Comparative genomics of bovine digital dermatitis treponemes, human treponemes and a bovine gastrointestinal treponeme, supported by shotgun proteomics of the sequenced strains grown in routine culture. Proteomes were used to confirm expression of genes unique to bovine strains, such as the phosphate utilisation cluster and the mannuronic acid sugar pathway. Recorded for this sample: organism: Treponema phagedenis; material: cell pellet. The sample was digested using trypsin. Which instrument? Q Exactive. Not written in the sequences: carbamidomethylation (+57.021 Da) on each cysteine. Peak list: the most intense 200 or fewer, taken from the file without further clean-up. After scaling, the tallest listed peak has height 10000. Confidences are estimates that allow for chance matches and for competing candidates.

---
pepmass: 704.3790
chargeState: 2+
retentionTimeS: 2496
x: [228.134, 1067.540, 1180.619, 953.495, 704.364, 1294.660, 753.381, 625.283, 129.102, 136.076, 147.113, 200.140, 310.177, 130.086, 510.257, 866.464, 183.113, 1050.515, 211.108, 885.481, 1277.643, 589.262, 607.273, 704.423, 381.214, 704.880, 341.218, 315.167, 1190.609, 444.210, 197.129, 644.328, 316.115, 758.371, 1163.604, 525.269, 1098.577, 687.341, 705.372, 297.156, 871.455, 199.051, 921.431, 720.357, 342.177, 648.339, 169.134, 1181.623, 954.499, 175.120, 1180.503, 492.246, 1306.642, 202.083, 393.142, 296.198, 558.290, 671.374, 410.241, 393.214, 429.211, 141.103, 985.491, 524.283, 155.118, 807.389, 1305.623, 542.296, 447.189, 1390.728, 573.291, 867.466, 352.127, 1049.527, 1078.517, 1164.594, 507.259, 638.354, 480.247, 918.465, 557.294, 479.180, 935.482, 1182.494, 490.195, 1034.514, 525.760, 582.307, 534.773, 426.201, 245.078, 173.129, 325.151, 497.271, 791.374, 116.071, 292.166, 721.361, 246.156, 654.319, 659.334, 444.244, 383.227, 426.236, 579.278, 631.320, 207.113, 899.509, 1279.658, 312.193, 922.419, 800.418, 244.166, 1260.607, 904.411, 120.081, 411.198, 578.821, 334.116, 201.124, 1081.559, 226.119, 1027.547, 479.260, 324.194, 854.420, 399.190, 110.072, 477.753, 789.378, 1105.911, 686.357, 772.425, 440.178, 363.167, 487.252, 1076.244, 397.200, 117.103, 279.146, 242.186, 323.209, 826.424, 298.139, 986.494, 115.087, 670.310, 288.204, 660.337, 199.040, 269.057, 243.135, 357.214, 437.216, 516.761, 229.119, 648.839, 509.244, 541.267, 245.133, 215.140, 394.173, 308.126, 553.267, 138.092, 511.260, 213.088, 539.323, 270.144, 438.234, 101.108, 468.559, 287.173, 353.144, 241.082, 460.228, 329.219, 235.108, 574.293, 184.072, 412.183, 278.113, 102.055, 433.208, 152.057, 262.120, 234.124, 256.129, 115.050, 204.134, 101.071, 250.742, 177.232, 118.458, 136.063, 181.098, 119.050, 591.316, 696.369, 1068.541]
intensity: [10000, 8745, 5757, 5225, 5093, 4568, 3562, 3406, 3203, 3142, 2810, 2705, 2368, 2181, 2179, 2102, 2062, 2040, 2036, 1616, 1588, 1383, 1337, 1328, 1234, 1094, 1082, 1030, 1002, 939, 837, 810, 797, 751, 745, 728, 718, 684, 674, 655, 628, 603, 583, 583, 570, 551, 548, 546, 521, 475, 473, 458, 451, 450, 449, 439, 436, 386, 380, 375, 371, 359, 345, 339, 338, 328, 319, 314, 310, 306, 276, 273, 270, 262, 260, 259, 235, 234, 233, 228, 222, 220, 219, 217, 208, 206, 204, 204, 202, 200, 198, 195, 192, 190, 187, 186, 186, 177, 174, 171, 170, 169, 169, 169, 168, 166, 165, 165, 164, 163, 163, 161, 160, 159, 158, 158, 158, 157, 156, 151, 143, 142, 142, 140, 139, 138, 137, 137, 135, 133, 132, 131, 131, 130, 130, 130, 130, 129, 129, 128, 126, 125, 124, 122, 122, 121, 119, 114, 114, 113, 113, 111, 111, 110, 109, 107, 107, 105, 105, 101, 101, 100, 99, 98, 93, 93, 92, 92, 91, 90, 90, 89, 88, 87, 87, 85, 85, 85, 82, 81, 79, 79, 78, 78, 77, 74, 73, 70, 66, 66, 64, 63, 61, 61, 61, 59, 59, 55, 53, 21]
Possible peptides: {"INLNSLKDEAYK": "99%"}
Modifications: none | Molecular formula: C62H102N16O21 | Precursor error: +2.1 ppm | Share of listed intensity explained: 69% | Backbone bonds with an ion: 11 of 11 | Stretches of unproven order: none
Matched peaks:
| m/z | ion |
|---|---|
| 101.108 | Imm-K |
| 102.055 | Imm-E |
| 129.102 | y1-H2O+ |
| 130.086 | y1-NH3+ |
| 136.076 | Imm-Y |
| 147.113 | y1+ |
| 173.129 | int. SL-CO |
| 183.113 | int. SL-H2O |
| 184.072 | int. NS-H2O |
| 200.140 | a2+ |
| 201.124 | int. SL |
| 202.083 | int. NS |
| 207.113 | int. AY-CO |
| 211.108 | b2-NH3+ |
| 228.134 | b2+ |
| 235.108 | int. AY |
| 242.186 | int. LK |
| 245.078 | int. DE |
| 292.166 | y2-H2O+ |
| 297.156 | int. LNS-H2O |
| 310.177 | y2+ |
| 315.167 | int. LNS |
| 316.115 | int. DEA |
| 323.209 | b3-H2O+ |
| 324.194 | b3-NH3+ |
| 329.219 | int. SLK |
| 341.218 | b3+ |
| 342.177 | int. NLN |
| 357.214 | int. LKD |
| 381.214 | y3+ |
| 429.211 | int. NLNS |
| 438.234 | b4-NH3+ |
| 444.210 | int. KDEA |
| 444.244 | int. SLKD |
| 479.180 | int. DEAY |
| 492.246 | y4-H2O+ |
| 510.257 | y4+ |
| 511.260 | y4+ M+1 |
| 524.283 | b5-H2O+ |
| 525.269 | b5-NH3+ |
| 525.760 | y9-NH3++ |
| 542.296 | b5+ |
| 582.307 | y10-NH3++ |
| 607.273 | y5-H2O+ |
| 625.283 | y5+ |
| 631.320 | b11++ |
| 638.354 | b6-NH3+ |
| 753.381 | y6+ |
| 866.464 | y7+ |
| 867.466 | y7+ M+1 |
| 935.482 | y8-H2O+ |
| 953.495 | y8+ |
| 954.499 | y8+ M+1 |
| 1027.547 | b9+ |
| 1049.527 | y9-H2O+ |
| 1050.515 | y9-NH3+ |
| 1067.540 | y9+ |
| 1068.541 | y9+ M+1 |
| 1081.559 | b10-NH3+ |
| 1098.577 | b10+ |
| 1163.604 | y10-NH3+ |
| 1180.619 | y10+ |
| 1181.623 | y10+ M+1 |
| 1277.643 | y11-NH3+ |
| 1294.660 | y11+ |